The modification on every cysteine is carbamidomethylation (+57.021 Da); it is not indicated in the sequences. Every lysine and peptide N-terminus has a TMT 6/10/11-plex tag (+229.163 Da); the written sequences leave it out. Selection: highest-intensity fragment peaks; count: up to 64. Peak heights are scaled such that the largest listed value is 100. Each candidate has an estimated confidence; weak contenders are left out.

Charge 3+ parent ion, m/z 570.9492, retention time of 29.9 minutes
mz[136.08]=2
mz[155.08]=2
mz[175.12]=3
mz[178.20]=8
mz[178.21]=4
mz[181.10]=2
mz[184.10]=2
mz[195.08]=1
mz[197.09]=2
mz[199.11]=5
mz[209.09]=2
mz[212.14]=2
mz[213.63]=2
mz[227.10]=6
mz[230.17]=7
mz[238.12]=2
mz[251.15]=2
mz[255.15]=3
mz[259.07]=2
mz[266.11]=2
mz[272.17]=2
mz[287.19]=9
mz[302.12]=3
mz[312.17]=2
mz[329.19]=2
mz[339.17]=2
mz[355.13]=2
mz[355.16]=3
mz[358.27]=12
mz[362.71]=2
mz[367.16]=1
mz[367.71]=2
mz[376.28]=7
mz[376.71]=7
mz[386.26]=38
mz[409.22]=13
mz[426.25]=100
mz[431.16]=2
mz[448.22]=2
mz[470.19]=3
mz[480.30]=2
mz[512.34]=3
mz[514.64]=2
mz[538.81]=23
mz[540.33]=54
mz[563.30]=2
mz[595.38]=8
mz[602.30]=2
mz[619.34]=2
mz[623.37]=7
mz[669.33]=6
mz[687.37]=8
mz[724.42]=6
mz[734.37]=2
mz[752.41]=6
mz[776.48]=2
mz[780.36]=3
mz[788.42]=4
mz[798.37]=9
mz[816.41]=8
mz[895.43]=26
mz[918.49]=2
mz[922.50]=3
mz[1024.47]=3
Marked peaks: 175.12 is y1 +R | 272.17 is y2 +P | 329.19 is y3 +G | 426.25 is y4 +P | 213.63 is y4 2+ | 669.33 is y6 +QD | 798.37 is y7 +E | 895.43 is y8 +P | 448.22 is y8 2+ | 1024.47 is y9 +E | 287.19 is b1 +G | 386.26 is b2 +V | 540.33 is b4 +PG | 687.37 is b5 +M(+15.99) | 816.41 is b6 +E | 255.15 is y2-NH3 | 312.17 is y3-NH3 | 409.22 is y4-NH3 | 780.36 is y7-H2O | 623.37 is b5-CH4SO | 752.41 is b6-CH4SO | 358.27 is a2 | 512.34 is a4 | 788.42 is a6 | 155.08 is internal PG | 199.11 is internal EP-CO | 209.09 is internal EP-H2O | 227.10 is internal EP | 302.12 is internal PGM(+15.99) | 355.16 is internal PEQ | 367.16 is internal DPGP | 431.16 is internal PGM(+15.99)E | 470.19 is internal PEQD | 230.17 is tag ion
Potential peptides:
  GVPGM(+15.99)EPEQDPGPR	near certain
Mods: oxidation on M5
Matched intensity: 77%
Protein match: Biogenesis of lysosome-related organelles complex 1 subunit 3 (Bloc1s3, Q5U5M8)
Residues: 181-194
Species: Mus musculus
Measured neutral mass: 1709.826 Da
Residues whose order the peaks leave open: P3-G4, Q9-D10

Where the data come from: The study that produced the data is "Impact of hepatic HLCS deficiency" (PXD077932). Sample from Mus musculus. Conditions of this sample: run type: fraction series; material: liver; genotype: Hlcs floxed; time: 24 h fasted; tmt mix: eGFP-injected control and iCre-injected Hlcs liver knockout; fraction: 3. The enzyme used for digestion was trypsin. The measurements used Orbitrap Fusion Lumos as the mass spectrometer and HCD for fragmentation.